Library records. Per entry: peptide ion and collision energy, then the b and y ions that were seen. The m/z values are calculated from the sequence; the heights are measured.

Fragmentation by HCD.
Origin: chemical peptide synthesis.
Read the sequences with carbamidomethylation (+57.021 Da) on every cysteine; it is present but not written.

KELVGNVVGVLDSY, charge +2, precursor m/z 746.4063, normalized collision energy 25
182.081 = 337 (y1+)
258.145 = 39 (b2+)
269.113 = 797 (y2+)
370.719 = 9 (b7++)
371.229 = 108 (b3+)
384.140 = 312 (y3+)
420.253 = 14 (b8++)
448.764 = 84 (b9++)
470.297 = 279 (b4+)
497.224 = 484 (y4+)
498.298 = 249 (b10++)
527.319 = 40 (b5+)
554.840 = 116 (b11++)
596.293 = 52 (y5+)
612.353 = 262 (b12++)
641.362 = 57 (b6+)
653.314 = 294 (y6+)
655.869 = 417 (b13++)
740.430 = 311 (b7+)
752.383 = 212 (y7+)
839.499 = 620 (b8+)
851.451 = 35 (y8+)
896.520 = 219 (b9+)
965.494 = 8 (y9+)
995.588 = 1000 (b10+)
1022.515 = 69 (y10+)
1108.672 = 445 (b11+)
1121.584 = 28 (y11+)
1223.699 = 332 (b12+)
1234.668 = 14 (y12+)
1310.731 = 62 (b13+)

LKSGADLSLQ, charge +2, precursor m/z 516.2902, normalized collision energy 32
147.076 = 1000 (y1+)
242.186 = 67 (b2+)
260.160 = 206 (y2+)
286.656 = 3 (b6++)
329.218 = 23 (b3+)
343.198 = 6 (b7++)
347.193 = 30 (y3+)
386.240 = 5 (b4+)
386.714 = 16 (b8++)
443.256 = 3 (b9++)
457.277 = 24 (b5+)
460.277 = 7 (y4+)
572.304 = 75 (b6+)
575.304 = 3 (y5+)
646.341 = 1 (y6+)
685.388 = 63 (b7+)
772.420 = 163 (b8+)
790.394 = 7 (y8+)
885.504 = 79 (b9+)
918.489 = 17 (y9+)

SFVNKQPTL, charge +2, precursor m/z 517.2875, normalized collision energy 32
132.102 = 320 (y1+)
233.150 = 189 (y2+)
235.108 = 1000 (b2+)
330.202 = 420 (y3+)
334.176 = 90 (b3+)
400.237 = 62 (y7++)
458.261 = 128 (y4+)
576.314 = 77 (b5+)
586.356 = 178 (y5+)
700.399 = 413 (y6+)
704.373 = 403 (b6+)
799.467 = 248 (y7+)

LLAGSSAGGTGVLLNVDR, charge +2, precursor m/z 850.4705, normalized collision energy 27
175.119 = 176 (y1+)
227.175 = 629 (b2+)
290.146 = 220 (y2+)
298.213 = 167 (b3+)
355.234 = 82 (b4+)
389.214 = 158 (y3+)
442.266 = 98 (b5+)
503.257 = 455 (y4+)
529.298 = 83 (b6+)
586.325 = 28 (y12++)
600.335 = 114 (b7+)
616.341 = 369 (y5+)
629.841 = 18 (y13++)
657.357 = 61 (b8+)
673.357 = 18 (y14++)
701.868 = 82 (y15++)
714.378 = 38 (b9+)
729.425 = 503 (y6+)
737.386 = 327 (y16++)
793.928 = 58 (y17++)
815.426 = 51 (b10+)
828.494 = 114 (y7+)
872.447 = 26 (b11+)
885.515 = 426 (y8+)
971.516 = 82 (b12+)
986.563 = 215 (y9+)
1043.584 = 354 (y10+)
1084.600 = 54 (b13+)
1100.606 = 1000 (y11+)
1171.643 = 402 (y12+)
1197.684 = 18 (b14+)
1258.675 = 370 (y13+)
1345.707 = 144 (y14+)
1402.729 = 240 (y15+)
1410.795 = 20 (b16+)
1473.766 = 253 (y16+)

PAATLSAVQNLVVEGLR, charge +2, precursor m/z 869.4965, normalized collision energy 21
169.097 = 116 (b2+)
175.119 = 305 (y1+)
240.134 = 342 (b3+)
288.203 = 59 (y2+)
341.182 = 336 (b4+)
345.224 = 464 (y3+)
454.266 = 623 (b5+)
474.267 = 535 (y4+)
541.298 = 375 (b6+)
573.336 = 627 (y5+)
612.335 = 384 (b7+)
672.404 = 419 (y6+)
711.404 = 609 (b8+)
785.488 = 239 (y7+)
839.462 = 301 (b9+)
899.531 = 544 (y8+)
953.505 = 89 (b10+)
1027.589 = 897 (y9+)
1066.589 = 228 (b11+)
1126.658 = 528 (y10+)
1165.658 = 329 (b12+)
1197.695 = 484 (y11+)
1264.726 = 194 (b13+)
1284.727 = 1000 (y12+)
1393.769 = 186 (b14+)
1397.811 = 219 (y13+)
1498.859 = 104 (y14+)
1563.874 = 69 (b16+)